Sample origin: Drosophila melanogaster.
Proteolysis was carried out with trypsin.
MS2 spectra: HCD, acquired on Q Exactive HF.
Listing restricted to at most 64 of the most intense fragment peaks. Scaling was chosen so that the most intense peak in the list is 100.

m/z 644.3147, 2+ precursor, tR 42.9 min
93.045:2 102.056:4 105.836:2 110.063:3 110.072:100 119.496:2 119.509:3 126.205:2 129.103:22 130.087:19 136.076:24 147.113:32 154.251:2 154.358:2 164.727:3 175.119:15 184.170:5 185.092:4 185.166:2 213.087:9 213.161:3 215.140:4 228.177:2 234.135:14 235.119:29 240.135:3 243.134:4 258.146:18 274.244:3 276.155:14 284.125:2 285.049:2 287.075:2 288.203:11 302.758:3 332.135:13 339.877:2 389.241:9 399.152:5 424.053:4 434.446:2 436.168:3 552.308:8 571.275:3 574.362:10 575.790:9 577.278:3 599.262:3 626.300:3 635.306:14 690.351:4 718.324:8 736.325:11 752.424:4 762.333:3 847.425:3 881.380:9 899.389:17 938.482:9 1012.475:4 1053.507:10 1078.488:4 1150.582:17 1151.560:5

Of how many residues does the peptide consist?
Its length is 11 residues.

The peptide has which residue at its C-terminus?
Lysine, written K.

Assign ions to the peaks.
ion	m/z
y1	147.113
y2	276.155
y3	389.241
y4	552.308
y6	752.424
y8	938.482
y9	1053.507
y10	1150.582
y10 2+	575.790
b2	235.119
b7	736.325
b8	899.389
b9	1012.475
y1-H2O	129.103
y1-NH3	130.087
y2-H2O	258.146
b3-H2O	332.135
b7-H2O	718.324
b8-H2O	881.380
precursor-H2O 2+	635.306
int. PD-CO	185.092
int. PD	213.087
int. LE-CO	215.140
int. LE	243.134
int. PDA	284.125
int. PDAD	399.152
immonium E	102.056
immonium H	110.072
immonium Y	136.076

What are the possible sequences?
HPDADSLYLEK
Probability correct: 0.99
Other contenders: none close

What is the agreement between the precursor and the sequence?
Calculated m/z 644.3144 implies an error of +0.4 ppm.